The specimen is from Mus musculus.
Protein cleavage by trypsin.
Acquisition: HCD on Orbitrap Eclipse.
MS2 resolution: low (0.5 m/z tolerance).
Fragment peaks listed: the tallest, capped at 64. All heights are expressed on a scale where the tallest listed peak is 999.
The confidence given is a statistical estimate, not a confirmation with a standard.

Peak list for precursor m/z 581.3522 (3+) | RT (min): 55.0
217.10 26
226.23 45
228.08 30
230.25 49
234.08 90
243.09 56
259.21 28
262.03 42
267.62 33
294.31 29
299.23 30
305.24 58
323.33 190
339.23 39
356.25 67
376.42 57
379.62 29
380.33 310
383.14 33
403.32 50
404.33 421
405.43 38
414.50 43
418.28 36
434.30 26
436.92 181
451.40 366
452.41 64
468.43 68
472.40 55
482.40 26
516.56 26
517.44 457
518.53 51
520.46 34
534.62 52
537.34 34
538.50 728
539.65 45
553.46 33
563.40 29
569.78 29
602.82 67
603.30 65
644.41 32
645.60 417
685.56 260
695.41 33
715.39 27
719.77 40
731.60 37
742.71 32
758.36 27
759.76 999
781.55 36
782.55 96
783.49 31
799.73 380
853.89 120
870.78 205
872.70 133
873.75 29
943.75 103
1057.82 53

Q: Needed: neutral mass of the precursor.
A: 1741.035 Da [(m/z − 1.00728) × 3].

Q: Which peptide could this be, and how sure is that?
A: (tmtpro)-VIQNLANFSK(tmtpro), probability 99%

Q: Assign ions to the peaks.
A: 451.40 = y1, 538.50 = y2, 685.56 = y3, 799.73 = y4, 870.78 = y5, 404.33 = b1, 517.44 = b2, 645.60 = b3, 323.33 = b3(2+), 759.76 = b4, 380.33 = b4(2+), 872.70 = b5, 436.92 = b5(2+), 943.75 = b6, 1057.82 = b7, 781.55 = y4-H2O, 782.55 = y4-NH3, 376.42 = a1, 405.43 = b1 isotope, 452.41 = y1 isotope, 518.53 = b2 isotope, 539.65 = y2 isotope, 783.49 = y4-NH3 isotope, 873.75 = b5 isotope